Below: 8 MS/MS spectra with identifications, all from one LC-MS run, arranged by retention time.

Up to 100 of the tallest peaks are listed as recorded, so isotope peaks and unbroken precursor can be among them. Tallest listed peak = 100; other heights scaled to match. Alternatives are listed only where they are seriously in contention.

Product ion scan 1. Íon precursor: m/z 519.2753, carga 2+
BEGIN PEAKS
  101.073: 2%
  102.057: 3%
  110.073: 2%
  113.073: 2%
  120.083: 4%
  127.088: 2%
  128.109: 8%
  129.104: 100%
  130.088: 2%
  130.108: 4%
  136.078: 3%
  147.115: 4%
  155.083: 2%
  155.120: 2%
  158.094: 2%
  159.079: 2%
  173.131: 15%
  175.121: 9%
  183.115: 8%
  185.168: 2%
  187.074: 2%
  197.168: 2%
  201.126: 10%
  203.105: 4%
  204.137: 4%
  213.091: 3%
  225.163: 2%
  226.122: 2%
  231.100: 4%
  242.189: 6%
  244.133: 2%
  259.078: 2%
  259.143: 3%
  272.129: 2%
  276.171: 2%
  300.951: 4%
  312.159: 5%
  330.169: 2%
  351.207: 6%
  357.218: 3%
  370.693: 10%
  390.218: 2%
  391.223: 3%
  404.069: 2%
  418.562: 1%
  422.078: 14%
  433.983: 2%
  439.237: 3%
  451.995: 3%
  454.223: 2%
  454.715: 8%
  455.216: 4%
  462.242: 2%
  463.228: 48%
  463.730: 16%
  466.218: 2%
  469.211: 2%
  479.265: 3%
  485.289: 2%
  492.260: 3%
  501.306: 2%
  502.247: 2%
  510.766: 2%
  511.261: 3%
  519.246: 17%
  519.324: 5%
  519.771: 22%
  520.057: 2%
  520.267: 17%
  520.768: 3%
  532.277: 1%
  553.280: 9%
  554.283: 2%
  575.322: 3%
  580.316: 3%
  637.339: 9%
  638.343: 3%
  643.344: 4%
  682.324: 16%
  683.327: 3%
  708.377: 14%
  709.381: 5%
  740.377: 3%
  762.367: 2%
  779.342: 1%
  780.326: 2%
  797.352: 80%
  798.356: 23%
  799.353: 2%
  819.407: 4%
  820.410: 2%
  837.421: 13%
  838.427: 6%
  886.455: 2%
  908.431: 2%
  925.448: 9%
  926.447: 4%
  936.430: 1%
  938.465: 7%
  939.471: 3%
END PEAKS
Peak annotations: 101.073 immonium Q, 102.057 immonium E, 120.083 immonium F, 129.104 y(1)-H2O, 130.088 y(1)-NH3, 130.108 y(1)-H2O M+1, 147.115 y(1), 173.131 a(2), 183.115 b(2)-H2O, 201.126 b(2), 204.137 y(2), 312.159 b(3)-H2O, 330.169 b(3), 351.207 y(3), 462.242 y(4)-NH3, 479.265 y(4), 580.316 y(5), 637.339 y(6), 638.343 y(6) M+1, 708.377 y(7), 709.381 y(7) M+1, 819.407 y(8)-H2O, 820.410 y(8)-H2O M+1, 837.421 y(8), 838.427 y(8) M+1, 938.465 y(9), 939.471 y(9) M+1
Candidate: VTEAGTQFGK, probability 99%
Monoisotopic mass: 1036.5189 Da

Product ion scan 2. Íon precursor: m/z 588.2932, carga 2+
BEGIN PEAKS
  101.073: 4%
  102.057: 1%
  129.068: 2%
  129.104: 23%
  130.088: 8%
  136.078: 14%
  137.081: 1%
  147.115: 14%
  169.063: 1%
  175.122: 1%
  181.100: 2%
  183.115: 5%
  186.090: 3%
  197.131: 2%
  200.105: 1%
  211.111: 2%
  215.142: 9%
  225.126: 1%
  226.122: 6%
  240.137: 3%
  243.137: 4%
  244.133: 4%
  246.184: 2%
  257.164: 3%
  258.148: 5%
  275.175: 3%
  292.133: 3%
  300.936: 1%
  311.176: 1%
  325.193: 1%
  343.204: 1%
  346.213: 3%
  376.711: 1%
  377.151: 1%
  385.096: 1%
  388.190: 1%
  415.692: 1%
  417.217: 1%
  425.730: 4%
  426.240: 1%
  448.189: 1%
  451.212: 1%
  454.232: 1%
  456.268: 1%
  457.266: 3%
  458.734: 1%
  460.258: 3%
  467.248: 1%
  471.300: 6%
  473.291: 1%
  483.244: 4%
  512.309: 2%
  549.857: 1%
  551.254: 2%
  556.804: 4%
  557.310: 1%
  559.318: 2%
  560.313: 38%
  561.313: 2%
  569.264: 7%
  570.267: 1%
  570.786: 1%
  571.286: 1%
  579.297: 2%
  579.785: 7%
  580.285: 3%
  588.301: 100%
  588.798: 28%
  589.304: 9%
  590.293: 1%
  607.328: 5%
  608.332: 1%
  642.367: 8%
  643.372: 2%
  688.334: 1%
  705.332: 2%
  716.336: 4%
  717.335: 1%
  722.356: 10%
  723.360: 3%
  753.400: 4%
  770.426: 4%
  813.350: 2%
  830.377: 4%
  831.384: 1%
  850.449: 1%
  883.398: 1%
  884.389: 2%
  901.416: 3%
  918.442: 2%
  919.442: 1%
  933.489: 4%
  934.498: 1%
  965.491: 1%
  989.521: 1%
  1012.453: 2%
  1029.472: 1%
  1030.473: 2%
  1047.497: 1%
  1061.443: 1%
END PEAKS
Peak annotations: 101.073 immonium Q, 129.104 y(1)-H2O, 130.088 y(1)-NH3, 147.115 y(1), 183.115 a(2), 211.111 b(2), 257.164 y(2)-H2O, 258.148 y(2)-NH3, 275.175 y(2), 343.204 int(VDK), 346.213 y(3), 377.151 int(DFN), 415.692 b(7) 2+, 417.217 y(7)-NH3 2+, 425.730 y(7) 2+, 426.240 a(4), 448.189 int(DFNA), 451.212 b(8) 2+, 454.232 b(4), 460.258 y(4), 483.244 y(8) 2+, 551.254 b(5)-H2O, 569.264 b(5), 570.267 b(5) M+1, 579.785 prec-NH3 2+, 580.285 prec-NH3 2+ M+1, 607.328 y(5), 608.332 y(5) M+1, 705.332 y(6)-NH3, 716.336 b(6), 717.335 b(6) M+1, 722.356 y(6), 723.360 y(6) M+1, 813.350 b(7)-NH3, 830.377 b(7), 831.384 b(7) M+1, 850.449 y(7), 883.398 b(8)-H2O, 884.389 b(8)-NH3, 901.416 b(8), 1012.453 b(9)-NH3, 1029.472 b(9), 1030.473 b(9) M+1
Candidate: [Gln->pyro-Glu]-QVDKDFNAQK, probability 90%
Monoisotopic mass: 1174.5619 Da
Apparently also in the isolation window: ELYQGNPQVK (2+, m/z 588.31): 243.137 b(2), 246.184 y(2), 471.300 y(4), 642.367 y(6), 770.426 y(7), 933.489 y(8)

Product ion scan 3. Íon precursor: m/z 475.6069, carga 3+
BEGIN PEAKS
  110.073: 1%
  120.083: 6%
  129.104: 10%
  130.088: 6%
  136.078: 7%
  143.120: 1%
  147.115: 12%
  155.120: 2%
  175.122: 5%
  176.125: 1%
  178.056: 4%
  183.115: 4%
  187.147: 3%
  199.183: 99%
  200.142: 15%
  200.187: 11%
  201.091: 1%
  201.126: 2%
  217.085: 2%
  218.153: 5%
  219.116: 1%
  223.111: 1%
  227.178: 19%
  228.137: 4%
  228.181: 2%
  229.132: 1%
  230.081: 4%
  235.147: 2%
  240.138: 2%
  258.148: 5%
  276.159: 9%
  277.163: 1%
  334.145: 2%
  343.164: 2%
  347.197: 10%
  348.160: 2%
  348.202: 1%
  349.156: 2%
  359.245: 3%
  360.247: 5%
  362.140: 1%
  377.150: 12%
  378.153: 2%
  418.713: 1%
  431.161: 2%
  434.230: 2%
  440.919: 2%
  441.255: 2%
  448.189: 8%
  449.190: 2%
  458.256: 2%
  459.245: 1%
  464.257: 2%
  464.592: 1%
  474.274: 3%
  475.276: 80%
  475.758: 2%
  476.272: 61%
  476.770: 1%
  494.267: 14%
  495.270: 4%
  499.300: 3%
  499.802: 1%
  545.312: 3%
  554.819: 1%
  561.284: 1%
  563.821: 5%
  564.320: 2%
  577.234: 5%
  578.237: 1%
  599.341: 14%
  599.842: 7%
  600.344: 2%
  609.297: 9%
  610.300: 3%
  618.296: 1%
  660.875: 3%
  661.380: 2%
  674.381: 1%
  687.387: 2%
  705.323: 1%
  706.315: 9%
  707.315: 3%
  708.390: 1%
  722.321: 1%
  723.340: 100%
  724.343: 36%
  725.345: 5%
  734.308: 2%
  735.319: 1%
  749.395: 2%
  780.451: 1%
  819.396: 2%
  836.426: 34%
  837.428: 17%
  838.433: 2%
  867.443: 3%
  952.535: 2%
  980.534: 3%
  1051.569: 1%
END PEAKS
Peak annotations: 129.104 y(1)-H2O, 130.088 y(1)-NH3, 147.115 y(1), 200.142 a(2), 201.126 y(2)-NH3, 218.153 y(2), 228.137 b(2), 499.300 y(9) 2+, 499.802 y(9) 2+ M+1, 554.819 y(10)-H2O 2+, 563.821 y(10) 2+, 564.320 y(10) 2+ M+1, 599.341 y(11) 2+, 599.842 y(11) 2+ M+1, 600.344 y(11) 2+ M+2
Candidate: NLAENRPEGLIAK, probability 90%
Monoisotopic mass: 1423.7783 Da
Apparently also in the isolation window: IINDFAEK (2+, m/z 475.26): 227.178 b(2), 276.159 y(2), 347.197 y(3), 494.267 y(4), 609.297 y(5), 723.340 y(6), 836.426 y(7)

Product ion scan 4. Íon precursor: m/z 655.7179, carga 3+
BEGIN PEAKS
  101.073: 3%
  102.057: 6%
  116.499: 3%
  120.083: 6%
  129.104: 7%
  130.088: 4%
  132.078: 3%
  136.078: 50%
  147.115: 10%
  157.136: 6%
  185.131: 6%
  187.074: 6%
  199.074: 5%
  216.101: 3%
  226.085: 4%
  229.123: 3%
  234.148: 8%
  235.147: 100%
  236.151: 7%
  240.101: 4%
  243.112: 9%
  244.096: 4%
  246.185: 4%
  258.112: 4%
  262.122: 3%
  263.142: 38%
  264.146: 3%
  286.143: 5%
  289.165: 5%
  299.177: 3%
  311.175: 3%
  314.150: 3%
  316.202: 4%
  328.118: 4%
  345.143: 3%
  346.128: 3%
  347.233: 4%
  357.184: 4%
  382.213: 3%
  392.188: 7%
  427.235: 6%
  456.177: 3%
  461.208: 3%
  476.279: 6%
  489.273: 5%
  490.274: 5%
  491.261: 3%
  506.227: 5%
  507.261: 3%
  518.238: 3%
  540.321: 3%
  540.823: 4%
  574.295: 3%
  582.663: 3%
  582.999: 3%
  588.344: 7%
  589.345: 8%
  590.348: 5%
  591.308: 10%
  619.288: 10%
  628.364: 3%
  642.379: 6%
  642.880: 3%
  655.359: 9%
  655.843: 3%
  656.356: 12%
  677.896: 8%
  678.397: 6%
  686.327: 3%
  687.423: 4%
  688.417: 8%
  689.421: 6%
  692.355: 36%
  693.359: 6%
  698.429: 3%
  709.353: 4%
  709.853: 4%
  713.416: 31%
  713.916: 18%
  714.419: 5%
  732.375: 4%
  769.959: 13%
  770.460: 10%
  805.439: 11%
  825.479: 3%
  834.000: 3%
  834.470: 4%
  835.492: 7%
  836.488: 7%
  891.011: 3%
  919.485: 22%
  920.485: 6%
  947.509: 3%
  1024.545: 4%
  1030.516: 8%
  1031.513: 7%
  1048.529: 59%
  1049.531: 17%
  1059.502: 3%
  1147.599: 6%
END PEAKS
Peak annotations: 101.073 immonium Q, 102.057 immonium E, 129.104 y(1)-H2O, 130.088 y(1)-NH3, 147.115 y(1), 157.136 a(2), 185.131 b(2), 246.185 y(2), 299.177 b(3), 427.235 b(4), 540.321 b(5), 642.379 y(12) 2+, 642.880 y(12) 2+ M+1, 677.896 y(13) 2+, 678.397 y(13) 2+ M+1, 713.416 y(14) 2+, 713.916 y(14) 2+ M+1, 714.419 y(14) 2+ M+2, 769.959 y(15) 2+, 770.460 y(15) 2+ M+1, 825.479 y(16)-NH3 2+, 891.011 y(17) 2+
Candidate: LANQIAAGEVIERPASVVK, probability 90%
Monoisotopic mass: 1964.1055 Da
Apparently also in the isolation window: YVENITDELSK (2+, m/z 655.84): 234.148 y(2), 263.142 b(2), 347.233 y(3), 392.188 b(3), 476.279 y(4), 591.308 y(5), 692.355 y(6), 805.439 y(7), 919.485 y(8), 1048.529 y(9), 1147.599 y(10)

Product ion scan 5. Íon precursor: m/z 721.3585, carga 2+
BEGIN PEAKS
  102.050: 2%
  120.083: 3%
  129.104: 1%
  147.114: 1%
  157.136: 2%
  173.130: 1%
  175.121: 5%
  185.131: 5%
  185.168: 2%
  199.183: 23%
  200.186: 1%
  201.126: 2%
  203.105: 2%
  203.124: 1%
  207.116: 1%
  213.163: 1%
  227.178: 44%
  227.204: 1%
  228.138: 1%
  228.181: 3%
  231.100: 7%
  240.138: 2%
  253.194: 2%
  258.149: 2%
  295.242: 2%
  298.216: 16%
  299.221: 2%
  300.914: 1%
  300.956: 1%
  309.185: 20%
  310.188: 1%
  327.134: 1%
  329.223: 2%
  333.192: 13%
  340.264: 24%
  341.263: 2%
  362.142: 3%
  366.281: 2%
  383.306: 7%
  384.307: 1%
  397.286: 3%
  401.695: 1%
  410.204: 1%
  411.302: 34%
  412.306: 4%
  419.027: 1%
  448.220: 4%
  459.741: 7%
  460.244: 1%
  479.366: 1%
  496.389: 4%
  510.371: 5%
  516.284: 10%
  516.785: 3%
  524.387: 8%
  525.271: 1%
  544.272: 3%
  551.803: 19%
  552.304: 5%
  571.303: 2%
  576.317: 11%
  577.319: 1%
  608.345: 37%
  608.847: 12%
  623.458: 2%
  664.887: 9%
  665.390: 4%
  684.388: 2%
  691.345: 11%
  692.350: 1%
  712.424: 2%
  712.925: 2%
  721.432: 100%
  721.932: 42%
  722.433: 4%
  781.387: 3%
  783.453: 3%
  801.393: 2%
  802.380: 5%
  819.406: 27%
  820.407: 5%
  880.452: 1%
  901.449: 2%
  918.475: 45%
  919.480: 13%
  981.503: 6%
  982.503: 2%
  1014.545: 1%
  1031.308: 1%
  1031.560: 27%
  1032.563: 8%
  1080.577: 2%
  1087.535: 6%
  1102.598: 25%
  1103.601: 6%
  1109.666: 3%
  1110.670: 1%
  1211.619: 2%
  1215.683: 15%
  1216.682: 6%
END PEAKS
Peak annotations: 129.104 y(1)-H2O, 147.114 y(1), 203.105 a(2), 231.100 b(2), 329.223 y(3)-H2O, 362.142 b(3), 781.387 y(7), 880.452 y(8), 981.503 y(9), 982.503 y(9) M+1, 1080.577 y(10), 1211.619 y(11)
Candidate: TEMVTVSTDMSLK, probability 90%
Monoisotopic mass: 1440.6840 Da
Apparently also in the isolation window: LLLAIVQDKDSAR (2+, m/z 721.43): 175.121 y(1), 227.178 b(2), 333.192 y(3), 340.264 b(3), 411.302 b(4), 448.220 y(4), 524.387 b(5), 576.317 y(5), 623.458 b(6), 691.345 y(6), 819.406 y(7), 918.475 y(8), 1031.560 y(9), 1102.598 y(10), 1109.666 b(10), 1215.683 y(11)

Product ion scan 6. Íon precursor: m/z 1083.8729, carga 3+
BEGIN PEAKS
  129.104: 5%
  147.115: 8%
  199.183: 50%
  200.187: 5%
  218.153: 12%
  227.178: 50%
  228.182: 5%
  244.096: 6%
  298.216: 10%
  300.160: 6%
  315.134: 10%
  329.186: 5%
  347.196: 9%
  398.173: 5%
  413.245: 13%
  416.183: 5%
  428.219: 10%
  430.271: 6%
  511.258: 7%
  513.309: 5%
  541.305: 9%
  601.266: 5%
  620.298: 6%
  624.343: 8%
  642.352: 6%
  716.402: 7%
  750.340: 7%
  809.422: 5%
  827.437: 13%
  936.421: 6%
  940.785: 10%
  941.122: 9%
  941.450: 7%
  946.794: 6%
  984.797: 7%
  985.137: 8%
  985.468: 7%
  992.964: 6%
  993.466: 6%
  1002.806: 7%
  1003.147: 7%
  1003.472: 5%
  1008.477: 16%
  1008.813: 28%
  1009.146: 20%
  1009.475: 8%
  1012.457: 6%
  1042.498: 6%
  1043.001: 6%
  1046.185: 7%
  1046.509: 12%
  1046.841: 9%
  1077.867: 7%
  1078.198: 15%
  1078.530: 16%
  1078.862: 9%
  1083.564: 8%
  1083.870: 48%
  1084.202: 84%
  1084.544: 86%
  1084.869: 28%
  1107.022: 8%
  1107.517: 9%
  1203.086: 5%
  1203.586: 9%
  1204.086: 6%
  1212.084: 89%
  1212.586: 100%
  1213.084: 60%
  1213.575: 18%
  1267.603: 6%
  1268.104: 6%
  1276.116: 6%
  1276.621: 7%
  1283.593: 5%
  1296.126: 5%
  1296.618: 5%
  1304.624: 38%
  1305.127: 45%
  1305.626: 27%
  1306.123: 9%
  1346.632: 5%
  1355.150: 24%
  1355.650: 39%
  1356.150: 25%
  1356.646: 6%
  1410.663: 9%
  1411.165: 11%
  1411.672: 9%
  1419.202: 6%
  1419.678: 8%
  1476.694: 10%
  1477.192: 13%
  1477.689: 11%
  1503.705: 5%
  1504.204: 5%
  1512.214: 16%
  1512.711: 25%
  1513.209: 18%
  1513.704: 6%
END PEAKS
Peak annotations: 129.104 y(1)-H2O, 147.115 y(1), 199.183 a(2), 200.187 a(2) M+1, 218.153 y(2), 227.178 b(2), 228.182 b(2) M+1, 244.096 int(DQ), 298.216 b(3), 300.160 int(LAD), 315.134 int(ADQ), 329.186 y(3)-H2O, 347.196 y(3), 413.245 b(4), 416.183 int(ADQT), 428.219 int(LADQ), 513.309 a(5), 541.305 b(5), 620.298 y(6), 624.343 b(6)-H2O, 642.352 b(6), 750.340 y(13) 2+, 809.422 b(8)-H2O, 827.437 b(8), 936.421 y(16) 2+, 984.797 y(26) 3+, 985.137 y(26) 3+ M+1, 985.468 y(26) 3+ M+2, 992.964 y(17) 2+, 993.466 y(17) 2+ M+1, 1008.477 y(27) 3+, 1008.813 y(27) 3+ M+1, 1009.146 y(27) 3+ M+2, 1009.475 y(27) 3+ M+3, 1012.457 y(9), 1042.498 y(18) 2+, 1043.001 y(18) 2+ M+1, 1077.867 prec-H2O 3+, 1078.198 prec-H2O 3+ M+1, 1078.530 prec-H2O 3+ M+2, 1078.862 prec-H2O 3+ M+3, 1083.870 prec 3+, 1084.202 prec 3+ M+1, 1084.544 prec 3+ M+2, 1084.869 prec 3+ M+3, 1107.022 y(19) 2+, 1107.517 y(19) 2+ M+1, 1203.086 y(21)-H2O 2+, 1203.586 y(21)-NH3 2+, 1204.086 y(21)-NH3 2+ M+1, 1212.084 y(21) 2+, 1212.586 y(21) 2+ M+1, 1213.084 y(21) 2+ M+2, 1213.575 y(21) 2+ M+3, 1267.603 y(22)-NH3 2+, 1268.104 y(22)-NH3 2+ M+1, 1276.116 y(22) 2+, 1276.621 y(22) 2+ M+1, 1283.593 y(11), 1296.126 y(23)-NH3 2+, 1296.618 y(23)-NH3 2+ M+1, 1304.624 y(23) 2+, 1305.127 y(23) 2+ M+1, 1305.626 y(23) 2+ M+2, 1306.123 y(23) 2+ M+3, 1346.632 y(24)-NH3 2+, 1355.150 y(24) 2+, 1355.650 y(24) 2+ M+1, 1356.150 y(24) 2+ M+2, 1356.646 y(24) 2+ M+3, 1410.663 y(25)-NH3 2+, 1411.165 y(25)-NH3 2+ M+1, 1411.672 y(25)-NH3 2+ M+2, 1419.202 y(25) 2+, 1476.694 y(26) 2+, 1477.192 y(26) 2+ M+1, 1477.689 y(26) 2+ M+2, 1512.214 y(27) 2+, 1512.711 y(27) 2+ M+1, 1513.209 y(27) 2+ M+2, 1513.704 y(27) 2+ M+3
Candidate: ILADQTGQPIEVIEKDTDRDNFMSADEAK, probability 99%
Monoisotopic mass: 3248.5507 Da

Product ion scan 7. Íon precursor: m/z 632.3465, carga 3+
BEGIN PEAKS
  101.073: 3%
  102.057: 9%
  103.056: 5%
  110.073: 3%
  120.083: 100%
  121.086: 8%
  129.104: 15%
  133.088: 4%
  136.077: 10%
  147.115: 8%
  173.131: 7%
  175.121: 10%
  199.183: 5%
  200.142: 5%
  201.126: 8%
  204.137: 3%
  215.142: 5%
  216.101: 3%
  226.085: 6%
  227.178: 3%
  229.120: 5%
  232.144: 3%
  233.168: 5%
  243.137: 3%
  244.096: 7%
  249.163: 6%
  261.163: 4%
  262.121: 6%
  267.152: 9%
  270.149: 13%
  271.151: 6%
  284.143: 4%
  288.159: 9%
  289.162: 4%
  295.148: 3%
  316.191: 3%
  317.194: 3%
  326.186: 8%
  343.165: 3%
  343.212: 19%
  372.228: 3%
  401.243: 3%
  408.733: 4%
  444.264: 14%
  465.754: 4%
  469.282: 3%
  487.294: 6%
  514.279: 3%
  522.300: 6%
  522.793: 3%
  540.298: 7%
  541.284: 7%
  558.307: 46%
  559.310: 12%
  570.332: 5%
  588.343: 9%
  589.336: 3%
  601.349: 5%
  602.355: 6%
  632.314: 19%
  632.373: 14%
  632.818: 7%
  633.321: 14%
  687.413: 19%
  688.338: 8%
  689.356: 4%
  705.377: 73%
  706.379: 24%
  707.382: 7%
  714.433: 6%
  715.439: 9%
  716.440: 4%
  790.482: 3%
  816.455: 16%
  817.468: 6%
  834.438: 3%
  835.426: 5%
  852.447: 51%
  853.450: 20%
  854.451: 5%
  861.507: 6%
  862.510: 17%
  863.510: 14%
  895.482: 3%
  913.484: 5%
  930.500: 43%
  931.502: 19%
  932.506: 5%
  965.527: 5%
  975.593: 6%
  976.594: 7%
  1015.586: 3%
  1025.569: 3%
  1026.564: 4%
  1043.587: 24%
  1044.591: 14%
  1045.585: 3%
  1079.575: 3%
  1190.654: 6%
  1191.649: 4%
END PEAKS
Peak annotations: 102.057 immonium E, 120.083 immonium F, 121.086 immonium F M+1, 173.131 int(SI-CO), 175.121 y(1), 201.126 int(SI), 215.142 int(IT), 216.101 int(NT), 226.085 int(EN-H2O), 229.120 int(VE), 233.168 int(LF-CO), 244.096 int(EN), 261.163 int(LF), 262.121 int(FN), 267.152 int(FF-CO), 270.149 b(3)-NH3, 295.148 int(FF), 326.186 y(3)-NH3, 343.165 int(VEN), 343.212 y(3), 401.243 int(SITV), 408.733 b(8) 2+, 444.264 y(4), 465.754 b(9) 2+, 469.282 b(5)-H2O, 487.294 b(5), 522.300 b(10) 2+, 540.298 y(5)-H2O, 541.284 y(5)-NH3, 558.307 y(5), 559.310 y(5) M+1, 570.332 b(6)-H2O, 588.343 b(6), 687.413 b(7), 705.377 y(6), 706.379 y(6) M+1, 707.382 y(6) M+2, 816.455 b(8), 834.438 y(7)-H2O, 835.426 y(7)-NH3, 852.447 y(7), 853.450 y(7) M+1, 854.451 y(7) M+2, 930.500 b(9), 931.502 b(9) M+1, 932.506 b(9) M+2, 965.527 y(8), 1015.586 a(10), 1025.569 b(10)-H2O, 1026.564 b(10)-NH3, 1043.587 b(10), 1044.591 b(10) M+1, 1079.575 y(9), 1190.654 b(11), 1191.649 b(11) M+1
Candidate: KGTSITVENLFFNTPAR, probability 99%
Monoisotopic mass: 1893.9949 Da

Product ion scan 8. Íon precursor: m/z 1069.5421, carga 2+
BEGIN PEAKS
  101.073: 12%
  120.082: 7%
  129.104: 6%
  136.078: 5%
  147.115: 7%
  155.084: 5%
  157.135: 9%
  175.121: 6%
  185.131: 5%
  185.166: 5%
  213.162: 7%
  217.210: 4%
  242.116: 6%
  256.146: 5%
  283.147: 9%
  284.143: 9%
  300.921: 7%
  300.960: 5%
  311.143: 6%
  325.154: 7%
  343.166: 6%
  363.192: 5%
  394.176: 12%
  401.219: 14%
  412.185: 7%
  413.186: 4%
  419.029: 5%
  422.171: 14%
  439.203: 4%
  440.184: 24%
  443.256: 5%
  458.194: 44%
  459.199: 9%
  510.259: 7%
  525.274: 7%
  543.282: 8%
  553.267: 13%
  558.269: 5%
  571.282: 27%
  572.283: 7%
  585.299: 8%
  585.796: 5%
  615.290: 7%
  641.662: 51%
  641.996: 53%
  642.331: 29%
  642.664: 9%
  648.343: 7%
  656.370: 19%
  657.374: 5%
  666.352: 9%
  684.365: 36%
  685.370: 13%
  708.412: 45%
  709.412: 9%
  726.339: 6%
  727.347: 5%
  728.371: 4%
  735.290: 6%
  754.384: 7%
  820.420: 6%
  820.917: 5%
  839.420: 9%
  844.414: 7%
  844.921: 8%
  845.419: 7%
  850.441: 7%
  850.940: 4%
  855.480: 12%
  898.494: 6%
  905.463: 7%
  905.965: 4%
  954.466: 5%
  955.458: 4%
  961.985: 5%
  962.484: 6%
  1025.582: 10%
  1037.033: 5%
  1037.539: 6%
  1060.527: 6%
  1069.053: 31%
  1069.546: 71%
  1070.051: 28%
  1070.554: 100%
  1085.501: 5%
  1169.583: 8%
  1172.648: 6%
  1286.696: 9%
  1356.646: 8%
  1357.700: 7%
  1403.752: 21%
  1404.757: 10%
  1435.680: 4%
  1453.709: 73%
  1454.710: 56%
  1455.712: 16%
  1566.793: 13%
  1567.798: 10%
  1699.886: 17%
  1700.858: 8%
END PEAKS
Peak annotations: 101.073 immonium Q, 120.082 immonium F, 136.078 immonium Y, 175.121 y(1), 283.147 a(2), 311.143 b(2), 401.219 y(3), 422.171 b(3)-NH3, 439.203 b(3), 708.412 y(6), 709.412 y(6) M+1, 850.441 y(15) 2+, 850.940 y(15) 2+ M+1, 855.480 y(7), 905.463 y(16)-H2O 2+, 905.965 y(16)-H2O 2+ M+1, 1025.582 y(9), 1060.527 prec-H2O 2+, 1069.546 prec 2+, 1070.051 prec 2+ M+1, 1172.648 y(10), 1286.696 y(11), 1699.886 y(15)
Candidate: YFQPMNANFGLFPPLPER, probability 99%
Monoisotopic mass: 2137.0455 Da

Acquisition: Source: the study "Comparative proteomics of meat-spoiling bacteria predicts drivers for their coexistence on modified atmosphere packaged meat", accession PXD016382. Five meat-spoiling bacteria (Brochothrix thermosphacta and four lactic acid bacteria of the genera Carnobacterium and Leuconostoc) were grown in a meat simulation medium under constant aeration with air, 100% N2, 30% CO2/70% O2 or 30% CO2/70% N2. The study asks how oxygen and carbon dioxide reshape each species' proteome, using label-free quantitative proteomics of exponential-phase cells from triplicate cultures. Protease used: trypsin. Fragmentation by HCD; spectra measured on Q Exactive HF-X.